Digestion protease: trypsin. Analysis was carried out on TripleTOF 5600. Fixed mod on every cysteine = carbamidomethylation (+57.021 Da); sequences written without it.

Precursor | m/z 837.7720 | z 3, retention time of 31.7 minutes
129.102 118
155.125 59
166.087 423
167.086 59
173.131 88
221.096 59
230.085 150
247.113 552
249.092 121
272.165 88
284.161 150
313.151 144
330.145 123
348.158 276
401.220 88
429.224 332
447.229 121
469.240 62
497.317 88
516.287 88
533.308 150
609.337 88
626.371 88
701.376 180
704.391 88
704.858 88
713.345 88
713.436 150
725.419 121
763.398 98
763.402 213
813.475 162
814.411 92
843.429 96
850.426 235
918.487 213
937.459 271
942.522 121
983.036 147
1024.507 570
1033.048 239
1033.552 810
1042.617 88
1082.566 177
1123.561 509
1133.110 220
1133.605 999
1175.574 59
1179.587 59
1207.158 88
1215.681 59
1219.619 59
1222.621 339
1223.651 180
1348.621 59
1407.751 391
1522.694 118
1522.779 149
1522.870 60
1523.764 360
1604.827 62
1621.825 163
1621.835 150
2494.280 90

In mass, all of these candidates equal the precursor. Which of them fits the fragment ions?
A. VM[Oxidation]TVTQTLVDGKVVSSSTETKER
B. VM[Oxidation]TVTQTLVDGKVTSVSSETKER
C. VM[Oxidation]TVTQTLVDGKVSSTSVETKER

Option A, VM[Oxidation]TVTQTLVDGKVVSSSTETKER. Tally of matched b and y ions: 18 for A, 13 for B and 13 for C.

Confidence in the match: 0.99
Peak identities: y4 533.308; y6 +TE 763.398; y7 +S 850.426; y8 +S 937.459; y8 2+ 469.240; y9 +S 1024.507; y10 +V 1123.561; y11 +V 1222.621; y13 +GK 1407.751; y14 +D 1522.779; y15 +V 1621.835; y17 2+ +TL 918.487; y19 2+ +TQ 1033.048; y20 2+ +V 1082.566; y21 2+ +T 1133.110; b2 +VM[Oxidation] 247.113; b3 +T 348.158; b4 +V 447.229; y4-NH3 516.287; y15-NH3 1604.827; b3-CH4SO 284.161; b3-H2O 330.145; b4-H2O 429.224; M[Oxidation]T-CO internal 221.096; M[Oxidation]T internal 249.092